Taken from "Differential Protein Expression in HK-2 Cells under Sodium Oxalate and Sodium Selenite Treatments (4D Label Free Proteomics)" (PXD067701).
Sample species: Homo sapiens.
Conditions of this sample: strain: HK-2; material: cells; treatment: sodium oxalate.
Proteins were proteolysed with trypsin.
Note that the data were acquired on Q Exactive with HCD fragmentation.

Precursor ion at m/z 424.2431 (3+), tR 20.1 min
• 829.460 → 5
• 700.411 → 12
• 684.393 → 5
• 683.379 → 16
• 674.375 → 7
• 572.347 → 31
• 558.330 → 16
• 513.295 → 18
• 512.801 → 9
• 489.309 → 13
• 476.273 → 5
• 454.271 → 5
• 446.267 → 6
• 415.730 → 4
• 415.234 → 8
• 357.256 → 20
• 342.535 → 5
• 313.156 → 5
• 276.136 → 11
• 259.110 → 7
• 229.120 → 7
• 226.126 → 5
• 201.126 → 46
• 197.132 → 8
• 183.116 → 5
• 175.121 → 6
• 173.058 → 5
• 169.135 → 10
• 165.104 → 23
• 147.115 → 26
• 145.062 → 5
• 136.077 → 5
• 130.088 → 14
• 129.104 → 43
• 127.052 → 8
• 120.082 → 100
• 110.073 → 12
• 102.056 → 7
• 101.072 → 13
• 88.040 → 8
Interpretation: DLQLDKPASGVK [possible, 55%]
Precursor neutral mass: 1269.707 Da
Peak labels: y1 147.115, y6 558.330, b2 229.120, y1-H2O 129.104, y1-NH3 130.088, y10-H2O^2 512.801, y10-NH3^2 513.295, a1 88.040, a2 201.126, imm Q 101.072